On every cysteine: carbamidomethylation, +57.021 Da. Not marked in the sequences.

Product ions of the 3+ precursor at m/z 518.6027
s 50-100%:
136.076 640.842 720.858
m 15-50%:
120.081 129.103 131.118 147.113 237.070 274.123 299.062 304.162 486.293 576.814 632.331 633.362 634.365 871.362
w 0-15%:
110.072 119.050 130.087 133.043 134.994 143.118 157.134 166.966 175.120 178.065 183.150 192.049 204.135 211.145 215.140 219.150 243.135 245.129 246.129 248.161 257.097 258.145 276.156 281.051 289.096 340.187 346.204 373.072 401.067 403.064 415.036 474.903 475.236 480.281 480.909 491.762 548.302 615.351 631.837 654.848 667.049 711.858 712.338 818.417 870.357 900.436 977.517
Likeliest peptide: LCQGLFFRVEER, confident
Modified residues: only the fixed ones
Molecular formula: C69H108N20O19S
Mass error: +2.7 ppm
Explained intensity: 42%
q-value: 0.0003
From protein: Hypoxia up-regulated protein 1 (Hyou1, Q9JKR6)
Protein positions: 804-815
Neutral mass: 1552.786 Da
What each peak is:
640.84: y10^2+
720.86: y11^2+
576.81: y9^2+
120.08: imm. F
632.33: y10-17^2+
304.16: y2
274.12: b2
175.12: y1
246.13: a2
491.76: y7^2+
631.84: y10-18^2+
133.04: imm. C(cam)
548.30: y8^2+
480.91: y11^3+
818.42: y6-17
289.10: int CQ
711.86: y11-18^2+

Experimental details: The biological material was derived from Mus musculus. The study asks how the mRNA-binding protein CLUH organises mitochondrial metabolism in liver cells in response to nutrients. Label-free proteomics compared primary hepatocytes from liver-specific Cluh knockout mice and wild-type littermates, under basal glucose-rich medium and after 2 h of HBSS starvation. Sample details: material: primary hepatocytes; genotype: liver-specific Cluh knockout. Enzymatic digestion was performed using trypsin. Measured on Q Exactive (HCD).